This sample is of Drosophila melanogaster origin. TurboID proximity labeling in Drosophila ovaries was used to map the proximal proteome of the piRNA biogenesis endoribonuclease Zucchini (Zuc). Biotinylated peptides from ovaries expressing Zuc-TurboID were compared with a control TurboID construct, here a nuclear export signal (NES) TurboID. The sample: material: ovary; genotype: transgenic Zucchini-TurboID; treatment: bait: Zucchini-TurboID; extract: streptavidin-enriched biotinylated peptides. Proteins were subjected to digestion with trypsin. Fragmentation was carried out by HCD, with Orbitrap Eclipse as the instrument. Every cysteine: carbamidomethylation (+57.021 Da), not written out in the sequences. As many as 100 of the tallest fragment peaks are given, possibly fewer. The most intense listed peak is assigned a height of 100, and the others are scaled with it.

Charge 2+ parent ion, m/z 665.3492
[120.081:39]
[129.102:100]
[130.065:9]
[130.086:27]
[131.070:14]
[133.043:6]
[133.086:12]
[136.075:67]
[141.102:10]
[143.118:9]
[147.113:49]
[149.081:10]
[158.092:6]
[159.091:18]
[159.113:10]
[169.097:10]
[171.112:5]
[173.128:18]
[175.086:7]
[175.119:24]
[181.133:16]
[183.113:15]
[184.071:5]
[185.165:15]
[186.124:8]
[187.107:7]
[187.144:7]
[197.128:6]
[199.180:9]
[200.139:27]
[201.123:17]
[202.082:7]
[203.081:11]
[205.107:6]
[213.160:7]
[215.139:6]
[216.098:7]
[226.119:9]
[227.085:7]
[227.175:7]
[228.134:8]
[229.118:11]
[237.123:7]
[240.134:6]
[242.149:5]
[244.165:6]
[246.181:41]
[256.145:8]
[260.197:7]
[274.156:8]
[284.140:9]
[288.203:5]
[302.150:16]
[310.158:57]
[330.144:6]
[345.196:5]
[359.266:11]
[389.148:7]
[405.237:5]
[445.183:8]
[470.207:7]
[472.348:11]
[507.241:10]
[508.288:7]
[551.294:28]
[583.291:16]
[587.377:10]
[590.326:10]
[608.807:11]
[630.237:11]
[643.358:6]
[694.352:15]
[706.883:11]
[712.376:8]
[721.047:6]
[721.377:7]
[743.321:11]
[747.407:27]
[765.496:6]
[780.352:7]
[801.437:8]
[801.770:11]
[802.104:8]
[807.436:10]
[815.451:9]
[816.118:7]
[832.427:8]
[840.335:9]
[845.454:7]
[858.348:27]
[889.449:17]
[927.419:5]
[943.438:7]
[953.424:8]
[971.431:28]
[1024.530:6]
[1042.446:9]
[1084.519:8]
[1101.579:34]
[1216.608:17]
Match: LDK(bio)CDLIVK (confidence 90%)
Modified residues: biotinylation on K3; Formula: C58H100N14O17S2; Intensity explained: 39%; Protein's organism: Drosophila melanogaster; Neutral mass: 1328.684 Da; Residues the ladder does not order: none
Annotation:
ion	m/z
y1-H2O	129.102
y1-NH3	130.086
imm. C(cam)	133.043
y1	147.113
a2	201.123
b2	229.118
y2	246.181
y3	359.266
CDL internal	389.148
y4	472.348
y7++	551.294
b3	583.291
y5	587.377
y8++	608.807
DK(bio)C internal	630.237
b4	743.321
y6	747.407
b5-H2O	840.335
b5	858.348
a6	943.438
b6-H2O	953.424
b6	971.431
b7	1084.519
y7	1101.579
y8	1216.608